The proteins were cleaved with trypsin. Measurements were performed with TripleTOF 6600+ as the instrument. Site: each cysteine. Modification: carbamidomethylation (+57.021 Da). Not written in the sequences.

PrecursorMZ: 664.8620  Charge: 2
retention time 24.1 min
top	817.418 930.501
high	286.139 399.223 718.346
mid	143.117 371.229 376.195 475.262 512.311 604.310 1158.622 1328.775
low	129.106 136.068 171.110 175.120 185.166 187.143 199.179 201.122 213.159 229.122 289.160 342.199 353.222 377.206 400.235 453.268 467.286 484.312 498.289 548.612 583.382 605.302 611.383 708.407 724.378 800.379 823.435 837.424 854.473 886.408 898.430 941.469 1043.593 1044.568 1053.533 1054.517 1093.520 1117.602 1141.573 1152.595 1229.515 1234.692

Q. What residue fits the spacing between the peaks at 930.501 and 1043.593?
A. Delta = 113.092; match: leucine or isoleucine (L/I) (residue mass 113.084).

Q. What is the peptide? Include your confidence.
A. GIDIIVNEVSNR
Reliability: confident, 99%

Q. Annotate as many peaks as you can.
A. 175.120 y1 | 289.160 y2 | 376.195 y3 | 475.262 y4 | 604.310 y5 | 718.346 y6 | 817.418 y7 | 930.501 y8 | 1043.593 y9 | 1158.622 y10 | 171.110 b2 | 286.139 b3 | 399.223 b4 | 512.311 b5 | 611.383 b6 | 854.473 b8 | 800.379 y7-NH3 | 1141.573 y10-NH3 | 837.424 b8-NH3 | 143.117 a2 | 371.229 a4 | 484.312 a5 | 583.382 a6 | 185.166 int IV-CO | 213.159 int IV

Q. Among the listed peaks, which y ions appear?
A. y1, y2, y3, y4, y5, y6, y7, y8, y9 and y10.

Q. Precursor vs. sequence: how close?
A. Calculated m/z 664.8621 implies an error of -0.1 ppm.